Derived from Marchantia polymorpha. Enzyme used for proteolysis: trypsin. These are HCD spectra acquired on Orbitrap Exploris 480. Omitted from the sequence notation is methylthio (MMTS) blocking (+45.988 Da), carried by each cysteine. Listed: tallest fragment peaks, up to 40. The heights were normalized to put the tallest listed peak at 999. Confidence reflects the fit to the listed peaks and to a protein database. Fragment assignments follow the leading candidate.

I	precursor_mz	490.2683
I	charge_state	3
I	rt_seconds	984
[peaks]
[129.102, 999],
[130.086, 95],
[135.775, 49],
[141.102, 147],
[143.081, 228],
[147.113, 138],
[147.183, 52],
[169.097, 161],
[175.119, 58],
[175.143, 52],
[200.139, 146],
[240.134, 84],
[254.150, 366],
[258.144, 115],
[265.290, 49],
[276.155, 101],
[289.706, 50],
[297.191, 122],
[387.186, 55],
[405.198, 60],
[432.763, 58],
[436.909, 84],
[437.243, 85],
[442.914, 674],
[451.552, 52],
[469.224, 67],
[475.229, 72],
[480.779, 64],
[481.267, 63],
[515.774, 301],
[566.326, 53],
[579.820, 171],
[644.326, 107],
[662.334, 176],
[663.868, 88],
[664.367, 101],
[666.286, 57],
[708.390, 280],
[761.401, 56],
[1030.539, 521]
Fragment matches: 129.102 [y1-H2O]; 130.086 [y1-NH3]; 141.102 [int AP-CO]; 143.081 [b2]; 147.113 [y1]; 169.097 [int AP]; 200.139 [int AK]; 240.134 [b3]; 258.144 [y2-H2O]; 276.155 [y2]; 297.191 [int PAK]; 387.186 [y3-H2O]; 405.198 [y3]; 442.914 [y12+++]; 515.774 [y9++]; 566.326 [int PAKPTA]; 579.820 [y10++]; 644.326 [y5-H2O]; 662.334 [y5]; 663.868 [y12++]; 664.367 [y12++ iso1]; 761.401 [y6]; 1030.539 [y9]
Top hit: AAPAKPTAVEKEEK 90%
Formula: C64H109N17O22 | Share of listed intensity explained: 75% | Protein match: CRAL-TRIO domain-containing protein (AXG93_725s1210, A0A176WGG7) | Location: 25-38 | Organism: Marchantia polymorpha | Measured neutral mass: 1467.783 Da